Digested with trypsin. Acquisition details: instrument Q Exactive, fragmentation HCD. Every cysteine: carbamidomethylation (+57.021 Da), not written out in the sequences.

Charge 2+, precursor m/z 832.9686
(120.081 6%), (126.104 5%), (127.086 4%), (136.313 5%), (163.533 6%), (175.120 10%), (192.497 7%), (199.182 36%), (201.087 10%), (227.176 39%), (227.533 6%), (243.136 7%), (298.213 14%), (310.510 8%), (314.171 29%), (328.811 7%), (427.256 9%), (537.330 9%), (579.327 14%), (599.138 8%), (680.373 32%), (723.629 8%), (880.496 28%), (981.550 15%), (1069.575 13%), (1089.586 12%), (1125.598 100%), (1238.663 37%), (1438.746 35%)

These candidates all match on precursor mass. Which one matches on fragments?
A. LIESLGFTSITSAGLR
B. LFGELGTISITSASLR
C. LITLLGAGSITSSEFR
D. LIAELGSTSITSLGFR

D
How many b and y ions match? 3 for A, 1 for B, 3 for C and 11 for D.

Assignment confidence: high, 99%
Ions assigned: 1125.60 (y11), 227.18 (b2), 1238.66 (y12), 199.18 (a2), 1438.75 (y14), 680.37 (y6), 314.17 (IAE internal), 880.50 (y8), 981.55 (y9), 579.33 (y5), 298.21 (b3), 175.12 (y1), 201.09 (AE internal), 427.26 (b4), 243.14 (EL internal), 120.08 (imm F)